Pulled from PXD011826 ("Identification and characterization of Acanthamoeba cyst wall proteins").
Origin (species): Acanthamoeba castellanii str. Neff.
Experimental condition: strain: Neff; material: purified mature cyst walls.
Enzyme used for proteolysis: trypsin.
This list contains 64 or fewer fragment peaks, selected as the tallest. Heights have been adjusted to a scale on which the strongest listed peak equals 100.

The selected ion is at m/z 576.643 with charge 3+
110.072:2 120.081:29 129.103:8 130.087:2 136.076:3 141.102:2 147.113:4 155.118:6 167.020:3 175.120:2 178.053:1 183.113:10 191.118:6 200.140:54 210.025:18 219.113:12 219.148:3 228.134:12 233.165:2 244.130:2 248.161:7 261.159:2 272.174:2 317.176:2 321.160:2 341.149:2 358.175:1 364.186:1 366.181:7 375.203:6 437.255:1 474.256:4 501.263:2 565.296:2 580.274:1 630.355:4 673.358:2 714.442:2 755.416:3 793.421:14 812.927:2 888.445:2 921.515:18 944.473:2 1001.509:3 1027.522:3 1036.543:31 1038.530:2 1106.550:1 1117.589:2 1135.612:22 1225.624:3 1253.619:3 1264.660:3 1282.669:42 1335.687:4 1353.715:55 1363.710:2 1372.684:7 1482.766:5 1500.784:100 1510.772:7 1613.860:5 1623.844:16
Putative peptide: NLFAFVDKYRPETK
Estimated confidence: confident, 99%
Competing matches: -
Mods: none
Elemental formula: C81H122N20O22
From protein: 60S ribosomal protein L7a (ACA1_271300, L8GNH8)
Species: Acanthamoeba castellanii
Assignments:
120.08  F immonium
129.10  y1-H2O+
130.09  y1-NH3+
136.08  Y immonium
147.11  y1+
191.12  int FA-CO
200.14  a2+
219.11  int FA
228.13  b2+
233.17  int LF-CO
244.13  int DK
248.16  y2+
261.16  int LF
358.18  b3-NH3+
366.18  int FAF
375.20  b3+
474.26  y4+
630.36  y5+
793.42  y6+
921.52  y7+
1036.54  y8+
1135.61  y9+
1264.66  y10-H2O+
1282.67  y10+
1353.72  y11+
1482.77  y12-H2O+
1500.78  y12+
1613.86  y13+